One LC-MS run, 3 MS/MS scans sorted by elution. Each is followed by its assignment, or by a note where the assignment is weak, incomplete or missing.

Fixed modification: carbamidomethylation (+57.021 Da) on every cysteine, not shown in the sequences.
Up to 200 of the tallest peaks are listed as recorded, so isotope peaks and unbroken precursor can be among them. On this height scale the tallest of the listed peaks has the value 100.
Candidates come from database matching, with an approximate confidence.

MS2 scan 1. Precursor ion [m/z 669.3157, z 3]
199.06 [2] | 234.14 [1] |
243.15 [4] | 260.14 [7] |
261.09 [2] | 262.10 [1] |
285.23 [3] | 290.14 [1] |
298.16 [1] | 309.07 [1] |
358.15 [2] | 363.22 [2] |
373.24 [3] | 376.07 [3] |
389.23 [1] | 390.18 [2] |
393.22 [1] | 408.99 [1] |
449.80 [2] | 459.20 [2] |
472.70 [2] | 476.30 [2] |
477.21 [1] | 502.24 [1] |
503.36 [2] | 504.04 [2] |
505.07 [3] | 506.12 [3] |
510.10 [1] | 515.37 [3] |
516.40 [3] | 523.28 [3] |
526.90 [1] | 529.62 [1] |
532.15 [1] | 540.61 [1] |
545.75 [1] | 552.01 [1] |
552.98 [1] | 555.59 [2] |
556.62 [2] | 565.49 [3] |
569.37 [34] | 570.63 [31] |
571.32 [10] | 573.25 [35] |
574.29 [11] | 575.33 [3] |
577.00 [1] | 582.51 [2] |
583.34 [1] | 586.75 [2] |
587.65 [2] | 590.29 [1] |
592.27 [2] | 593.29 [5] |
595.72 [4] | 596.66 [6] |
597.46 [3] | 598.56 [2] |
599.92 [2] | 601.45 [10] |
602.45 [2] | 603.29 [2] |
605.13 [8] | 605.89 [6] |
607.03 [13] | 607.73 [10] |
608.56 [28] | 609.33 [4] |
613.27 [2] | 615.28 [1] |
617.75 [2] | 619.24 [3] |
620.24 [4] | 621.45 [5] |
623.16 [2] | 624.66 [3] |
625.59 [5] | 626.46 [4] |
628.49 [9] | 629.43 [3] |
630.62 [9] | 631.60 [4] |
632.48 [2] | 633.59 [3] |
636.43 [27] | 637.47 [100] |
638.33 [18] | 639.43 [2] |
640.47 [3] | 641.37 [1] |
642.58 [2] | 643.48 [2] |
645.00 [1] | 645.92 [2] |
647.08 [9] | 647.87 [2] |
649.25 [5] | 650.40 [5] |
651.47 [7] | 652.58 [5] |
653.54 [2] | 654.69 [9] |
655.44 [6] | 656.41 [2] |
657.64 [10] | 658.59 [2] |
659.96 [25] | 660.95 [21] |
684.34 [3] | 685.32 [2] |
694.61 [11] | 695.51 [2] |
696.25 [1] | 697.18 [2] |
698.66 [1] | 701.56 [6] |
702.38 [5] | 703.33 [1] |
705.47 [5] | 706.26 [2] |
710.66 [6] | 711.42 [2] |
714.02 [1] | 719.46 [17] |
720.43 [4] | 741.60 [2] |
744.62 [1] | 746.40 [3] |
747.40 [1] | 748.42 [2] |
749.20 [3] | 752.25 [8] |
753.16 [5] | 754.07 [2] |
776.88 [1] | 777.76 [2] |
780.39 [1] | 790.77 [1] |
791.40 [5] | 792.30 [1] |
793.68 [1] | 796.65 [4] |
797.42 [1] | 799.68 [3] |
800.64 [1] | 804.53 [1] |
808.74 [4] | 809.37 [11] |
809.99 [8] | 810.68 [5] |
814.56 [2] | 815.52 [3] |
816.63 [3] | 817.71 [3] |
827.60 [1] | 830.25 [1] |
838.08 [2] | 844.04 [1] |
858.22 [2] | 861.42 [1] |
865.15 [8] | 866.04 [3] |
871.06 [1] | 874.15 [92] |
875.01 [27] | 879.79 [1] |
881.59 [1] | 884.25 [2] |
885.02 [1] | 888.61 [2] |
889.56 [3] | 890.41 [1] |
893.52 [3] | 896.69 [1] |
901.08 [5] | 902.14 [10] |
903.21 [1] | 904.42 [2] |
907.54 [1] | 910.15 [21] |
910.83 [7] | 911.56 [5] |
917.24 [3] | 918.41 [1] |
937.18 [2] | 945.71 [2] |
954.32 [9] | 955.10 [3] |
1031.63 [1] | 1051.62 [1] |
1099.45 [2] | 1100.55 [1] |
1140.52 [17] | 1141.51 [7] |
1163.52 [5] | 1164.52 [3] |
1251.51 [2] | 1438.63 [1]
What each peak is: b2+ 260.14; y3+ 373.24; y5+ 569.37; y10++ 608.56; b5+ 619.24; y16-H2O+++ or y16-NH3+++ 630.62; y16+++ 636.43; y12++ 694.61; b12++ 719.46; y13++ 752.25; b7+ 791.40; b7+ isotope 792.30; y14++ 809.37; y15++ 874.15; b8+ 954.32
Potential peptides:
1. VCEDDGDYRNNVPVVVR | highly likely, 85%
Formula: C83H132N26O30S

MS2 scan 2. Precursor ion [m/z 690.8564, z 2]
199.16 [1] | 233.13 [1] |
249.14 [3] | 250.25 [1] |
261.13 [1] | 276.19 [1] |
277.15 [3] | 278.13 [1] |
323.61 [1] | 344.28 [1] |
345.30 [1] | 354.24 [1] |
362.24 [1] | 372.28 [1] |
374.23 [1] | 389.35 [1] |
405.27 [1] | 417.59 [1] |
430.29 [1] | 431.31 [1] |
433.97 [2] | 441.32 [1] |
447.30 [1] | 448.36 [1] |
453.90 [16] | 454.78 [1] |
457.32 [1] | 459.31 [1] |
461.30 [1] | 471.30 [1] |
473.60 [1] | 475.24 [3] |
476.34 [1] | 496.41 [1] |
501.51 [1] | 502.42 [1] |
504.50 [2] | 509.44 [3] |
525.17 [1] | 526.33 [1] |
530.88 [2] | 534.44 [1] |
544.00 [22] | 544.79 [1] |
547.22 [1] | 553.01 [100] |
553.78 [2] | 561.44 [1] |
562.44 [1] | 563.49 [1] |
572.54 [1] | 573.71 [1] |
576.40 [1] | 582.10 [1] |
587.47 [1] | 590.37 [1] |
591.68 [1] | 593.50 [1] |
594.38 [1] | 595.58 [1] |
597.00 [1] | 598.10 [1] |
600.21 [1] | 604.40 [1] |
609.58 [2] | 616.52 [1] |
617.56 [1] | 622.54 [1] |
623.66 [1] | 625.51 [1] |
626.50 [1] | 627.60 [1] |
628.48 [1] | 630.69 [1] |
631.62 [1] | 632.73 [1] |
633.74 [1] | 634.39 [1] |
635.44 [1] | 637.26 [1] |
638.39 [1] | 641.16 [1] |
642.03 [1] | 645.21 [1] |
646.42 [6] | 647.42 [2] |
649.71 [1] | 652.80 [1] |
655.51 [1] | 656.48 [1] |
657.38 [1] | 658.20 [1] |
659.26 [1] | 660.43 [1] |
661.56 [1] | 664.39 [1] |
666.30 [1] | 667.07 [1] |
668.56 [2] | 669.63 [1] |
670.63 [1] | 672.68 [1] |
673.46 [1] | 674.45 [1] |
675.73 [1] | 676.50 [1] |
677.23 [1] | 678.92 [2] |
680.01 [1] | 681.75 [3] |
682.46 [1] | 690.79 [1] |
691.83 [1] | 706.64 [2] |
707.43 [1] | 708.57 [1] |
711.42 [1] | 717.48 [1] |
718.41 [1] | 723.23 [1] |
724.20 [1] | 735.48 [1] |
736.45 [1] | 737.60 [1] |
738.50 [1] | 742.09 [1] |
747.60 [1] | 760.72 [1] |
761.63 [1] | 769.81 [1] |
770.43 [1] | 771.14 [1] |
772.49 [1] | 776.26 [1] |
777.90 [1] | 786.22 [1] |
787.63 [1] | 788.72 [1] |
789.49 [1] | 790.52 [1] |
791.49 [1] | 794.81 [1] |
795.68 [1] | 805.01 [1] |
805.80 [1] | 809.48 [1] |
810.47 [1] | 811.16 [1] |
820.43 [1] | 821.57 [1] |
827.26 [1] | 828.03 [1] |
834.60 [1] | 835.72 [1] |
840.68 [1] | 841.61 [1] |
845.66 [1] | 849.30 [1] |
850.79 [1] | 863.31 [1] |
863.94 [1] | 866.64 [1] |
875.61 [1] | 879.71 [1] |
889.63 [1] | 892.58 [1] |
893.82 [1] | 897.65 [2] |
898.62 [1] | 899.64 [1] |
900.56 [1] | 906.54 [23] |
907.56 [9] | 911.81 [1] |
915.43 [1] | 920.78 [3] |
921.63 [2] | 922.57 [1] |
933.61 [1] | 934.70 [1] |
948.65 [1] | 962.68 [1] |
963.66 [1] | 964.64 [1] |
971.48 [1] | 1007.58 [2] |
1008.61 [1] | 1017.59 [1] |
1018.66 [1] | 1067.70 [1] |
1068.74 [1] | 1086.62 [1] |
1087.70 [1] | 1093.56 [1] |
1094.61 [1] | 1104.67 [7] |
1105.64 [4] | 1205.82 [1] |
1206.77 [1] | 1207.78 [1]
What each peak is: a2+ 249.14; b2+ 277.15; y7++ 453.90; b4+ 475.24; b4+ isotope 476.34; y9-H2O++ 544.00; y9++ 553.01; y10++ 609.58; y5+ 646.42; y5+ isotope 647.42; y7+ 906.54; y7+ isotope 907.56; y9+ 1104.67; y9+ isotope 1105.64
Potential peptides:
1. YLPTPYPCTIR | highly likely, 85%
Formula: C64H97N15O17S

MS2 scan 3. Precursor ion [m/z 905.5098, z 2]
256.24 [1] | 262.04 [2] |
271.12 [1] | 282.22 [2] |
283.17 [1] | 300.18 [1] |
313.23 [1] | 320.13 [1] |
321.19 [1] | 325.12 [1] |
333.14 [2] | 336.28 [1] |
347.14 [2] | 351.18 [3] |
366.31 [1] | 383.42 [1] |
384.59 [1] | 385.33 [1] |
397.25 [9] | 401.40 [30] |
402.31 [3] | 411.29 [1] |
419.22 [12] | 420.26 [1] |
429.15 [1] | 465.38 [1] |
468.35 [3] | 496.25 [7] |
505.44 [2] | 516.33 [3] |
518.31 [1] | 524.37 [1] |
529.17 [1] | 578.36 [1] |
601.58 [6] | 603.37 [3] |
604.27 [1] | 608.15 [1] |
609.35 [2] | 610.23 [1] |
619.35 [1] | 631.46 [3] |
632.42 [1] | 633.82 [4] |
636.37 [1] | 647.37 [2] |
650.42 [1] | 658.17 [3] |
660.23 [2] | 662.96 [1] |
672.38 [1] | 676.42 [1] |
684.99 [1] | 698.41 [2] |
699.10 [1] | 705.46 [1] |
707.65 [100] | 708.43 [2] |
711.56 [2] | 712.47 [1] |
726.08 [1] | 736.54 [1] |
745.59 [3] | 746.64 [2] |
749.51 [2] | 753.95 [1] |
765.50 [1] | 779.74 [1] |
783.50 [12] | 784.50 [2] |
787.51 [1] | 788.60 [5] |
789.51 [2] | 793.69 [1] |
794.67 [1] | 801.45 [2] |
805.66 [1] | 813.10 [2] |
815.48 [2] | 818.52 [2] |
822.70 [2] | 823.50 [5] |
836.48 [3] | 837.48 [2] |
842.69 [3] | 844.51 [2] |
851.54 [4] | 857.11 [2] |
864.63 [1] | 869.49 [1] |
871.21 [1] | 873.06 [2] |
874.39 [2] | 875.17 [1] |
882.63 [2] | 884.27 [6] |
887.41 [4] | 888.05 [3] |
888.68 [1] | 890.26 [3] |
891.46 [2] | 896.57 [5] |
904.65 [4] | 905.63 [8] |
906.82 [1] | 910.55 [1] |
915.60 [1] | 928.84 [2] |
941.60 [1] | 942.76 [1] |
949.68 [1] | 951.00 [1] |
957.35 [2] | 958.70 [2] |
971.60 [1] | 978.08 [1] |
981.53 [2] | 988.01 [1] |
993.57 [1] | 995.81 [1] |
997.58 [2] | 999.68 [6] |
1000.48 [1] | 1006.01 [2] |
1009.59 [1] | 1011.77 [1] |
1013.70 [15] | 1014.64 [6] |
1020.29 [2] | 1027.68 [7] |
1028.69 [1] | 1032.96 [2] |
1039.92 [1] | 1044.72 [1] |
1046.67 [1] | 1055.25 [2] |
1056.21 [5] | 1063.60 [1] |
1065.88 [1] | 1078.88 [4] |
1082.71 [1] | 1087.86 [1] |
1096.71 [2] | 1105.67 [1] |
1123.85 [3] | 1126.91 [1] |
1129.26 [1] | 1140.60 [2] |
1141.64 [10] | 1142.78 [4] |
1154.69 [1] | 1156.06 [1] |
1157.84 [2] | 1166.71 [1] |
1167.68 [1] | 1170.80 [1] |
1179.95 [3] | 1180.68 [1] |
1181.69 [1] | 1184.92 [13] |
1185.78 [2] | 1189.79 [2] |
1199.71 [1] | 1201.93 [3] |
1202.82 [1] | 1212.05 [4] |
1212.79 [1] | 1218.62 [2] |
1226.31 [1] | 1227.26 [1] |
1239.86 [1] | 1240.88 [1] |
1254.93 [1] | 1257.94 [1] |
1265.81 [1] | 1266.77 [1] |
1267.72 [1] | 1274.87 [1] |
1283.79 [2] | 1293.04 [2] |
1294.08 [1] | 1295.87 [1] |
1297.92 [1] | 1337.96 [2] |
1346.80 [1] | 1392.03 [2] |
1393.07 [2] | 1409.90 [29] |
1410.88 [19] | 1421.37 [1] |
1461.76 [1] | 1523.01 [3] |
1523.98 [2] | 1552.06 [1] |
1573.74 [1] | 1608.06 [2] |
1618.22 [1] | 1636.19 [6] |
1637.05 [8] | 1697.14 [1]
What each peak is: y3+ or b3+ 401.40; y13++ 783.50; b7+ 784.50; y9+ 1123.85; y12+ or b12+ 1409.90; b13+ 1523.01; b13+ isotope 1523.98
Potential peptides:
1. LMRNGDPVEQLRLIR | less likely, 30%

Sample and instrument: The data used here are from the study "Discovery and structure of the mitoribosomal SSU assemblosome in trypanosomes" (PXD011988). In terms of species, the sample is from Trypanosoma brucei brucei TREU927. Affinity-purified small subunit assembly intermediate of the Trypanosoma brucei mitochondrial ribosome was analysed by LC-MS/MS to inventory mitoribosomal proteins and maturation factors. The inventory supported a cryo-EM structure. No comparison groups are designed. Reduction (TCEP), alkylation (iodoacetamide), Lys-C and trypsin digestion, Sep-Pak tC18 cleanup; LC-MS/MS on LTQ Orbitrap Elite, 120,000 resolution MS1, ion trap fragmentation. Sample details: strain: TREU927; material: affinity-purified mitoribosomal small subunit assembly intermediate. Digestion was done with trypsin. Measured on LTQ Orbitrap Elite. Fragment tolerance: 0.5 m/z.